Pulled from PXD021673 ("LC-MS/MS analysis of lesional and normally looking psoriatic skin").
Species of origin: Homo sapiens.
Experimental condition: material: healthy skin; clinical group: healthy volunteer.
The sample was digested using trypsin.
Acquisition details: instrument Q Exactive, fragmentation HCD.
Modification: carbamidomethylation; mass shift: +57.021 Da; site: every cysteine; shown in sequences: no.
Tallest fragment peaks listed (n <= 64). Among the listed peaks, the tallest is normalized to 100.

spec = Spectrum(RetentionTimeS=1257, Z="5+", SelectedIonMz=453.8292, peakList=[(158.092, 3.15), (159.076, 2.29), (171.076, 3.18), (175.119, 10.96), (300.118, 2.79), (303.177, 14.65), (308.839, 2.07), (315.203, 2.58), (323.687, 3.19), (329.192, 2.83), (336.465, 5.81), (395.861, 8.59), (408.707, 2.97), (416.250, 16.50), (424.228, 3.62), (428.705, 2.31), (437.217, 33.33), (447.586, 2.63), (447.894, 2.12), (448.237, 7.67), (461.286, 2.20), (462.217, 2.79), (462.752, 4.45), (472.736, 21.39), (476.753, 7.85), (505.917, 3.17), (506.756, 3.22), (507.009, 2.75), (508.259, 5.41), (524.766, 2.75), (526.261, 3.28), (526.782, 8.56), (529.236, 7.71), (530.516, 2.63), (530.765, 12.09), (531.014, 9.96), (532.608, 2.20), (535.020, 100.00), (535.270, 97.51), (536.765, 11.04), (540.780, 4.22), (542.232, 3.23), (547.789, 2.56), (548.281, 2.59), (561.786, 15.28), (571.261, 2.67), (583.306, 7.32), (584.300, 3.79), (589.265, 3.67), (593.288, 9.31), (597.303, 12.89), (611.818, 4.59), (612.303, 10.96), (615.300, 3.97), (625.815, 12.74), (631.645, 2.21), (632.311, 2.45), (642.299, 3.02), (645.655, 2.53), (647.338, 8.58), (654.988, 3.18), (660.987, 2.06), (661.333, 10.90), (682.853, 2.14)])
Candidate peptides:
1. GAP(+15.99)GERGRP(+15.99)GLP(+15.99)GAAGARGNDGAR [35%]
Fragment matches:
158.092	y1-NH3
175.119	y1
300.118	P(+15.99)GE internal
303.177	y3
395.861	y13 3+
408.707	y8 2+
428.705	y9-NH3 2+
437.217	y9 2+
472.736	y10 2+
508.259	y11 2+
536.765	y12 2+
540.780	b11 2+
571.261	y6-H2O
589.265	y6
593.288	y13 2+
597.303	b12 2+
625.815	b13 2+
654.988	b21 3+
661.333	b14 2+